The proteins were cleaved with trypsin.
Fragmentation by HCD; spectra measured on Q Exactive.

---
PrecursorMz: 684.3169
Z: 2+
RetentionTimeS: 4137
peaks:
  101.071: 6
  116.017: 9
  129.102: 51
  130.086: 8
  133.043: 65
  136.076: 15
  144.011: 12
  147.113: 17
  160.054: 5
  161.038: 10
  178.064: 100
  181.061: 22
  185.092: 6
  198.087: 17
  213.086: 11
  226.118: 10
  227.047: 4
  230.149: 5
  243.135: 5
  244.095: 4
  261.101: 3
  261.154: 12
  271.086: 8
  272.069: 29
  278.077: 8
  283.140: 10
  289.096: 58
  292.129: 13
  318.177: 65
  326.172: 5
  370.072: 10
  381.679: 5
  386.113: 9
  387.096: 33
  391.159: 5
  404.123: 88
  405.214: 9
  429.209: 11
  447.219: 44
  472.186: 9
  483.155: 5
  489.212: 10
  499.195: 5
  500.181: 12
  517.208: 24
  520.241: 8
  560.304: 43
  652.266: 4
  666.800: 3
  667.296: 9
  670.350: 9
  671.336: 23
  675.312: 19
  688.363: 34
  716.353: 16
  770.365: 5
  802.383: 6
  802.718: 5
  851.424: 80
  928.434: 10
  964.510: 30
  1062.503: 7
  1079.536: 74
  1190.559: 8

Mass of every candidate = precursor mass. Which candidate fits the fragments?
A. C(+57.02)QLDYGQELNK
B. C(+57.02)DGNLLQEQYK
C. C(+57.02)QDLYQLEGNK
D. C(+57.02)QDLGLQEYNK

C
The b and y ions that match come to 7 for A, 1 for B, 12 for C and 8 for D.

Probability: 0.99
Marked peaks: b3 (404.123), y7 (851.424), y9 (1079.536), y3 (318.177), a1 (133.043), b2 (289.096), y1-18 (129.102), y4 (447.219), y5 (560.304), y6 (688.363), b3-17 (387.096), y8 (964.510), b2-17 (272.069), b4 (517.208), y6-17 (671.336), p-18^2 (675.312), y1 (147.113), Y immonium (136.076), int. YQ (292.129), y2 (261.154), b4-17 (500.181), y4-18 (429.209), a4 (489.212), int. LYQ (405.214), y6-18 (670.350), b3-18 (386.113), y1-17 (130.086), y10-17 (1190.559), int. QDLY (520.241), b2-18 (271.086), y9-17 (1062.503), Q immonium (101.071), int. LE (243.135), b4-18 (499.195), int. QD (244.095), a2 (261.101)